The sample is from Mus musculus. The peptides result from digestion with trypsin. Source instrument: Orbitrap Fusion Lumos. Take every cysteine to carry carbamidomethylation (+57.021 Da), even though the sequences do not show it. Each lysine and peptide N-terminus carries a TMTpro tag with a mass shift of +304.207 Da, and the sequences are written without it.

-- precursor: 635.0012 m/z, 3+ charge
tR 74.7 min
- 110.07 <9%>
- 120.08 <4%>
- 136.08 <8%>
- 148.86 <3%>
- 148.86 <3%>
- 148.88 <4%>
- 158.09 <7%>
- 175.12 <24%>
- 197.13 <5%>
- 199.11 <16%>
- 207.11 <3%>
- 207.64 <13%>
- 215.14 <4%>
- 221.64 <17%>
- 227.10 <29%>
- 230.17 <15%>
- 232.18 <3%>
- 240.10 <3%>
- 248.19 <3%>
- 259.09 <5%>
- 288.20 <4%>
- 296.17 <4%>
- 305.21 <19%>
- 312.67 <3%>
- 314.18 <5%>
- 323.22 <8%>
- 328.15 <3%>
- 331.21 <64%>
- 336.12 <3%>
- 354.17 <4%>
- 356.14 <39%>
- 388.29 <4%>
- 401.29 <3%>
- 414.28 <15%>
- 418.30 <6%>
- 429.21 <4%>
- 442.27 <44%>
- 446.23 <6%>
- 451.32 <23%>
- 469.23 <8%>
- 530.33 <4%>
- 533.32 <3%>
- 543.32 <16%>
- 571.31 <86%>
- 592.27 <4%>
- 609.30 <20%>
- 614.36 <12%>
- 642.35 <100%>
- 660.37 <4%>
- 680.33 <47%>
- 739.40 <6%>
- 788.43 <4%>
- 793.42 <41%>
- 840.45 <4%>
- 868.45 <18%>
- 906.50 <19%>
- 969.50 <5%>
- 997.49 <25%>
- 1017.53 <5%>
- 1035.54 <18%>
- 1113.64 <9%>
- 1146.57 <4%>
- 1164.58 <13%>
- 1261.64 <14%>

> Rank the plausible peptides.
HEAPEELLAYDGVR
Posterior probability: 0.99
Close rivals: none

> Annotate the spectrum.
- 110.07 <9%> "immonium H"
- 120.08 <4%> "?"
- 136.08 <8%> "immonium Y"
- 148.86 <3%> "?"
- 148.86 <3%> "?"
- 148.88 <4%> "?"
- 158.09 <7%> "y1-NH3"
- 175.12 <24%> "y1"
- 197.13 <5%> "?"
- 199.11 <16%> "int. PE-CO"
- 207.11 <3%> "?"
- 207.64 <13%> "?"
- 215.14 <4%> "?"
- 221.64 <17%> "b1^2"
- 227.10 <29%> "int. PE"
- 230.17 <15%> "?"
- 232.18 <3%> "?"
- 240.10 <3%> "?"
- 248.19 <3%> "?"
- 259.09 <5%> "int. EE"
- 288.20 <4%> "?"
- 296.17 <4%> "?"
- 305.21 <19%> "tag ion"
- 312.67 <3%> "b3-H2O^2"
- 314.18 <5%> "y3-NH3"
- 323.22 <8%> "?"
- 328.15 <3%> "?"
- 331.21 <64%> "y3"
- 336.12 <3%> "int. YDG"
- 354.17 <4%> "?"
- 356.14 <39%> "int. PEE"
- 388.29 <4%> "?"
- 401.29 <3%> "?"
- 414.28 <15%> "a1"
- 418.30 <6%> "?"
- 429.21 <4%> "y4-NH3"
- 442.27 <44%> "b1"
- 446.23 <6%> "y4"
- 451.32 <23%> "?"
- 469.23 <8%> "int. PEEL"
- 530.33 <4%> "?"
- 533.32 <3%> "?"
- 543.32 <16%> "a2"
- 571.31 <86%> "b2"
- 592.27 <4%> "y5-NH3"
- 609.30 <20%> "y5"
- 614.36 <12%> "a3"
- 642.35 <100%> "b3"
- 660.37 <4%> "?"
- 680.33 <47%> "y6"
- 739.40 <6%> "b4"
- 788.43 <4%> "?"
- 793.42 <41%> "y7"
- 840.45 <4%> "a5"
- 868.45 <18%> "b5"
- 906.50 <19%> "y8"
- 969.50 <5%> "a6"
- 997.49 <25%> "b6"
- 1017.53 <5%> "y9-H2O"
- 1035.54 <18%> "y9"
- 1113.64 <9%> "?"
- 1146.57 <4%> "y10-H2O"
- 1164.58 <13%> "y10"
- 1261.64 <14%> "y11"